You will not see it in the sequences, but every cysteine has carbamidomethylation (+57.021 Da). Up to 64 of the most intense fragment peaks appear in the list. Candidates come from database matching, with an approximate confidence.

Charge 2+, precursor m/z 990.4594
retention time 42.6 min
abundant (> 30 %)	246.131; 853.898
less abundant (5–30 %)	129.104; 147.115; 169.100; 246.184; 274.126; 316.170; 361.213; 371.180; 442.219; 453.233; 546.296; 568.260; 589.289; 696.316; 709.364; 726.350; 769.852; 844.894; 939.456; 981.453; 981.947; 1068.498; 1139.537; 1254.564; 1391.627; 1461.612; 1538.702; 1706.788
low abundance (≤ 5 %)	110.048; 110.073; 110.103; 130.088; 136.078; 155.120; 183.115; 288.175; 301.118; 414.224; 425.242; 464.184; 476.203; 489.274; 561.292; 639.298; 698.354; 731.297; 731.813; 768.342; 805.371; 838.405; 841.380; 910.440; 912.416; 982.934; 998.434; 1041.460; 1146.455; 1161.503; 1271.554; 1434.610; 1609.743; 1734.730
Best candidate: CLPAFHDAETEYGQDVK
Match probability: 99%
Other contenders: none found
Mass error: +15.7 ppm | Intensity explained: 91% | Cleavages seen: 16 of 16 | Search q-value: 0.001 | Protein: Ornithine carbamoyltransferase (argF, A0AAW8R9Z6) | Observed mass: 1978.904 Da | Specificity: one end was not made by the enzyme | Order taken from the database: none
Matched peaks: 853.898 [y15 2+], 246.131 [a2], 246.184 [y2], 274.126 [b2], 1391.627 [y12], 1254.564 [y11], 981.947 [precursor-NH3 2+], 1706.788 [y15], 1139.537 [y10], 147.115 [y1], 546.296 [y5], 709.364 [y6], 696.316 [y12 2+], 442.219 [b4], 939.456 [y8], 769.852 [y13 2+], 316.170 [int PAF], 361.213 [y3], 169.100 [int PA], 568.260 [int PAFHD], 981.453 [precursor-H2O 2+], 844.894 [y15-H2O 2+], 129.104 [y1-H2O], 1538.702 [y13], 726.350 [b6], 371.180 [b3], 589.289 [b5], 1068.498 [y9], 453.233 [int PAFH], 1271.554 [b11], 1734.730 [b15], 1041.460 [b9], 130.088 [y1-NH3], 561.292 [a5], 841.380 [b7], 464.184 [int YGQD], 838.405 [y7], 1609.743 [y14], 301.118 [int GQD], 1434.610 [b12], 910.440 [y16 2+], 912.416 [b8], 698.354 [a6], 136.078 [Imm-Y], 110.073 [Imm-H], 639.298 [int PAFHDA], 805.371 [y14 2+], 489.274 [y4], 414.224 [a4]

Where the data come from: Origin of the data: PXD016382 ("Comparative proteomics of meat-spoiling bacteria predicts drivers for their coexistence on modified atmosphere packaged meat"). Sample details: material: bacterial cells; medium: meat simulation medium; time: exponential growth phase. The protease here was trypsin. The peptide ions were fragmented by HCD; the mass spectrometer was Q Exactive HF-X.